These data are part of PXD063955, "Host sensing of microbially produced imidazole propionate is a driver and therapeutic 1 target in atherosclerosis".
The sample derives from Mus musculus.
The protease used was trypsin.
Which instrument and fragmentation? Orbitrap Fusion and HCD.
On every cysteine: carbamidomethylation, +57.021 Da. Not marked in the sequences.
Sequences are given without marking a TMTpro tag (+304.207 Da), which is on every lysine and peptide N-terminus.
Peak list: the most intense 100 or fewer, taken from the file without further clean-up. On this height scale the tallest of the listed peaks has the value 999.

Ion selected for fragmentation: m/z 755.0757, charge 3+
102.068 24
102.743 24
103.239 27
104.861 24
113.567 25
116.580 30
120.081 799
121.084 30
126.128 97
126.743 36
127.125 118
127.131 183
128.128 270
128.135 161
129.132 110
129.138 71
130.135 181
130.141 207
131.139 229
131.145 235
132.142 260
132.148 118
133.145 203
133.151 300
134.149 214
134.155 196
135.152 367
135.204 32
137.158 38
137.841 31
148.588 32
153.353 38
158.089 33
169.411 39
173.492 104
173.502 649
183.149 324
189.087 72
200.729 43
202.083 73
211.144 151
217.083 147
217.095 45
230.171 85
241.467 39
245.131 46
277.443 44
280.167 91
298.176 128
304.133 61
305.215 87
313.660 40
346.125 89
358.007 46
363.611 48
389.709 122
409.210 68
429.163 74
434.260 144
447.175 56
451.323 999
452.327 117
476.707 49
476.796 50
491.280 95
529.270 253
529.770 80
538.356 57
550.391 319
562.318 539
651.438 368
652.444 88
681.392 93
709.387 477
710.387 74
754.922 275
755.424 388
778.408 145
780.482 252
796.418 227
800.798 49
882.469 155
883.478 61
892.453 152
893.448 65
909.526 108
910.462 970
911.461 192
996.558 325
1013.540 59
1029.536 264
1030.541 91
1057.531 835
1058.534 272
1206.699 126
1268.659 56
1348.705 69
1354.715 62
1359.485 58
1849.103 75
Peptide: EGAFSNFPISEETVK (high)
Mods: only the fixed ones
Chemical formula: C90[13C]14H161N19[15N]4O32
Mass error: +1.0 ppm
Bond coverage: 13 of 14
Neutral mass: 2262.205 Da
Order not fixed by the main ion series: P8-I9
Fragment annotation: 451.323 -> y1 | 910.462 -> b6 | 1057.531 -> b7 | 120.081 -> immonium F | 562.318 -> b3 | 709.387 -> b4 | 651.438 -> y3 | 135.152 -> reporter | 996.558 -> y6 | 183.149 -> internal PI-CO | 550.391 -> y2 | 133.151 -> reporter | 1058.534 -> b7 iso1 | 128.128 -> reporter | 1029.536 -> a7 | 132.142 -> reporter | 780.482 -> y4 | 131.145 -> reporter | 131.139 -> reporter | 796.418 -> b5 | 134.149 -> reporter | 130.141 -> reporter | 133.145 -> reporter | 134.155 -> reporter | 911.461 -> b6 iso1 | 127.131 -> reporter | 130.135 -> reporter | 128.135 -> reporter | 882.469 -> a6 | 892.453 -> b6-H2O | 211.144 -> internal PI | 217.083 -> internal SE | 778.408 -> b5-H2O | 434.260 -> b1 | 298.176 -> internal PIS | 1206.699 -> y8 | 132.148 -> reporter | 127.125 -> reporter | 452.327 -> y1 iso1 | 129.132 -> reporter | 909.526 -> y5 | 126.128 -> reporter | 491.280 -> b2 | 681.392 -> a4 | 1030.541 -> a7 iso1 | 280.167 -> internal PIS-H2O | 346.125 -> internal SEE | 652.444 -> y3 iso1 | 305.215 -> intact tag | 710.387 -> b4 iso1 | 202.083 -> internal SN | 189.087 -> internal SE-CO | 129.138 -> reporter | 883.478 -> a6 iso1 | 447.175 -> internal SEET | 245.131 -> internal FP | 121.084 -> immonium F iso1